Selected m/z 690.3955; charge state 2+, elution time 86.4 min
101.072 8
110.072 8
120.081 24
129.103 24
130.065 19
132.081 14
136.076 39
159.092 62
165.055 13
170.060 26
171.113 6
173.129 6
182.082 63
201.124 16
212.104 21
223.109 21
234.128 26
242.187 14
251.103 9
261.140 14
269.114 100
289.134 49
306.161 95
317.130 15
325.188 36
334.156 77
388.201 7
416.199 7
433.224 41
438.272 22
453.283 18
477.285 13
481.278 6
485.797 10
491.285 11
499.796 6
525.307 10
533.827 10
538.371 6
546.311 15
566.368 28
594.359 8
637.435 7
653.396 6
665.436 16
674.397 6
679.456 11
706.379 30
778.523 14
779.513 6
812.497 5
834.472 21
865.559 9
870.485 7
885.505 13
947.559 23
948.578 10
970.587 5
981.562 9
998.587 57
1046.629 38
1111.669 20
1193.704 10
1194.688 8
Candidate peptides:
1. WFVLKPNIISY (prob. 99%)
Modified residues: none
Molecular formula: C70H102N14O15
Explained intensity: 67%
Protein's organism: Homo sapiens
Residues the ladder does not order: P6-N7
Peak labels: 120.08 imm. F, 136.08 imm. Y, 159.09 imm. W, 173.13 int(IS-CO), 182.08 y1+, 201.12 int(IS), 212.10 int(PN), 242.19 int(LK), 251.10 y2-H2O+, 269.11 y2+, 306.16 a2+, 325.19 int(PNI), 334.16 b2+, 433.22 b3+, 438.27 int(PNII), 453.28 int(LKPN), 491.29 b8-NH3++, 499.80 b8++, 525.31 int(PNIIS), 546.31 b4+, 706.38 y6+, 834.47 y7+, 885.51 b7+, 947.56 y8+, 970.59 a8+, 981.56 b8-NH3+, 998.59 b8+, 1046.63 y9+, 1111.67 b9+, 1193.70 y10+

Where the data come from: The biological material was derived from Homo sapiens. Sample details: extract: whole proteome; method: triplex SILAC (light/medium/heavy), basic reversed-phase fractionation, Q Exactive; silac mix: light DMSO, medium lenalidomide 1 uM, heavy lenalidomide 10 uM; fraction: 12. The fragmentation method was HCD.